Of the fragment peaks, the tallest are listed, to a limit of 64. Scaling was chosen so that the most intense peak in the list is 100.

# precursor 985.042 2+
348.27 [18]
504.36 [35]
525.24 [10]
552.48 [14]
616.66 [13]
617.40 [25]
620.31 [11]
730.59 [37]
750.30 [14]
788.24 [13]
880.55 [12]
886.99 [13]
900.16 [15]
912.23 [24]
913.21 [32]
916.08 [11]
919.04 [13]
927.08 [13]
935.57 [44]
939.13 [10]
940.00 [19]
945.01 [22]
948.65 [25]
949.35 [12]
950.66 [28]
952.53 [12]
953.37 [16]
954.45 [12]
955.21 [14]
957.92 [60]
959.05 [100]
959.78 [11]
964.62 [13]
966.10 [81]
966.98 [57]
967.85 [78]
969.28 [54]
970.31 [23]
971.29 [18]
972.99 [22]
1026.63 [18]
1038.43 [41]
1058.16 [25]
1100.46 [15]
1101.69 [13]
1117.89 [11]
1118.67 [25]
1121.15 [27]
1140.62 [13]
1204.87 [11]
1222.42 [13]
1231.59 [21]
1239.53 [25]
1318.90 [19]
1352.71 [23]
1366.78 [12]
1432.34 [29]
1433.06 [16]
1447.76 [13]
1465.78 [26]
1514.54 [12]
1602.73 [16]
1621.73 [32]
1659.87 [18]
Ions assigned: 348.27 y3, 504.36 y5, 617.40 y6, 730.59 y7, 1118.67 y10, 1231.59 y11, 616.66 y11^2, 1318.90 y12, 1602.73 y15, 1659.87 y16, 886.99 y17^2, 935.57 y18^2, 1140.62 b11, 1239.53 b12, 1352.71 b13, 1465.78 b14, 1621.73 b16, 1447.76 b14-H2O
Call: VPLGGINSLC(cam)EVLLGVSNK
Confidence: confident
Mods: carbamidomethylation on C10
Elemental formula: C86H149N23O27S
Backbone bonds with an ion: 12 of 18
Taxon: Saccharomyces cerevisiae
Measured neutral mass: 1968.069 Da

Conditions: The sample was obtained from Saccharomyces cerevisiae. Experimental condition: run type: fraction series; material: daughter cells; time: one synchronized cell cycle from virgin G1 cells; fraction: 12. Protease used: trypsin. The spectra were recorded on LTQ Orbitrap. Low-resolution MS/MS; allow 0.5 m/z on fragment masses.